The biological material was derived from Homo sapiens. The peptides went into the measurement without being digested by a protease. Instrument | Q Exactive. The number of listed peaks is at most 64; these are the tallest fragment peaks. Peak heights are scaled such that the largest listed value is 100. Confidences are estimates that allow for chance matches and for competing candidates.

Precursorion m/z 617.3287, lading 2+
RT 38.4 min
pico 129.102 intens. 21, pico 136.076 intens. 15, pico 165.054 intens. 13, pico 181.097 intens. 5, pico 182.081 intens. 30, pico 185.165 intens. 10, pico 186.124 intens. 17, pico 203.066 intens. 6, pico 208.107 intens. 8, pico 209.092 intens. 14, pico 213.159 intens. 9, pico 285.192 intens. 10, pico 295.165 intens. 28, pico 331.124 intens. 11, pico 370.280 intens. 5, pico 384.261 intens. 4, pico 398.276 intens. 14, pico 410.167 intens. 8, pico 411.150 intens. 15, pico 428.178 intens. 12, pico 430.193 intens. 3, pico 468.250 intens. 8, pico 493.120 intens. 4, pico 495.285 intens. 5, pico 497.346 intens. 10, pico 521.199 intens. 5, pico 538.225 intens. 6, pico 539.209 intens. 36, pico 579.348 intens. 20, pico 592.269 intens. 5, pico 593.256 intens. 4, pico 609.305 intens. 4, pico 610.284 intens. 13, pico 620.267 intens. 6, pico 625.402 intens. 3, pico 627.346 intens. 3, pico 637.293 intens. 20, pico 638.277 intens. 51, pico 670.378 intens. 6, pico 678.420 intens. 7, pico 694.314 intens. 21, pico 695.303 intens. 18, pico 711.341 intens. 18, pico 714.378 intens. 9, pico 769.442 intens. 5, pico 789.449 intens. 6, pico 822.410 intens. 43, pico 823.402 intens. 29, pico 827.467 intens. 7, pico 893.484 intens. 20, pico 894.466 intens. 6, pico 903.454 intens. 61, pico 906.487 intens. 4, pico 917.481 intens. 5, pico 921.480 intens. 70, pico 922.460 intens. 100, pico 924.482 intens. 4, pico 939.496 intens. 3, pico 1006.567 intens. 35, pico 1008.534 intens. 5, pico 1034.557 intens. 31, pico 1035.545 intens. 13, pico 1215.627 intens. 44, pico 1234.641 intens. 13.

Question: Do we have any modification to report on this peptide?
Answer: No modifications to list.

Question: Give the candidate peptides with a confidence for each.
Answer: {"QPSDQVGKVIY": "confident, 99%"}

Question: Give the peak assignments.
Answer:
136.08  imm Y
182.08  y1
185.17  internal VI-CO
186.12  internal GK
203.07  internal SD
208.11  b2-H2O
209.09  b2-NH3
213.16  internal VI
285.19  internal VGK
295.17  y2
331.12  internal SDQ
384.26  internal VGKV
398.28  internal GKVI
410.17  b4-H2O
411.15  b4-NH3
428.18  b4
430.19  internal SDQV
538.23  b5-H2O
539.21  b5-NH3
579.35  y5
637.29  b6-H2O
638.28  b6-NH3
678.42  y6
694.31  b7-H2O
695.30  b7-NH3
789.45  y7-NH3
822.41  b8-H2O
823.40  b8-NH3
921.48  b9-H2O
922.46  b9-NH3
939.50  b9
1008.53  y9
1034.56  b10-H2O
1035.55  b10-NH3

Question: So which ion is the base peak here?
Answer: m/z 922.460 represents b9-NH3, namely the first 9 residues (QPSDQVGKV), charge 1+ after loss of ammonia.